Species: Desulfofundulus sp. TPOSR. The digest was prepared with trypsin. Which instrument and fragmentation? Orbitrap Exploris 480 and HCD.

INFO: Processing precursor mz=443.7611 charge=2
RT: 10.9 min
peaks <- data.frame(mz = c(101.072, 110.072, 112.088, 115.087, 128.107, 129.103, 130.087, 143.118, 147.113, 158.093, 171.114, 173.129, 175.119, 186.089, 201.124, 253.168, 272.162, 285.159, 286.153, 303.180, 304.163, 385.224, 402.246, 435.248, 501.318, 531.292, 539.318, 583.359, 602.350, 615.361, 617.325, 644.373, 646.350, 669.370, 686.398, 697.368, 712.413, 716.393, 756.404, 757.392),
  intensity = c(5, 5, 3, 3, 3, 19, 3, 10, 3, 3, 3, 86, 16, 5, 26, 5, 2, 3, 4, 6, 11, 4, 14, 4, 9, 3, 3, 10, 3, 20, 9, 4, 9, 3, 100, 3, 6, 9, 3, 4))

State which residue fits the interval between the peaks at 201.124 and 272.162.
Taking the difference yields 71.038, in agreement with alanine (A), residue mass 71.037.

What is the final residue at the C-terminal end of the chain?
R, arginine.

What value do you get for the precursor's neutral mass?
885.508 Da. Working: subtract the proton mass 1.00728 from the m/z, then multiply by 2.

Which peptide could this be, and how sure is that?
TVANVVQR
Estimated confidence: firm, 99%

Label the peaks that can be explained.
* 101.07 = imm Q
* 112.09 = imm R-NH3
* 143.12 = internal-VA-CO
* 158.09 = y1-NH3
* 171.11 = internal-VA
* 173.13 = a2
* 175.12 = y1
* 186.09 = internal-AN
* 201.12 = b2
* 272.16 = b3
* 285.16 = internal-VAN
* 286.15 = y2-NH3
* 303.18 = y2
* 385.22 = y3-NH3
* 402.25 = y3
* 435.25 = precursor-NH3++
* 501.32 = y4
* 615.36 = y5
* 669.37 = y6-NH3
* 686.40 = y6
* 712.41 = b7

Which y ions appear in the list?
y1, y2, y3, y4, y5 and y6.

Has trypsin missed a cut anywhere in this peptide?
None were missed.

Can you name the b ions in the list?
b2, b3 and b7.

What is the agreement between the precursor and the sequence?
Theoretical m/z = 443.7589, thus error = +5.0 ppm.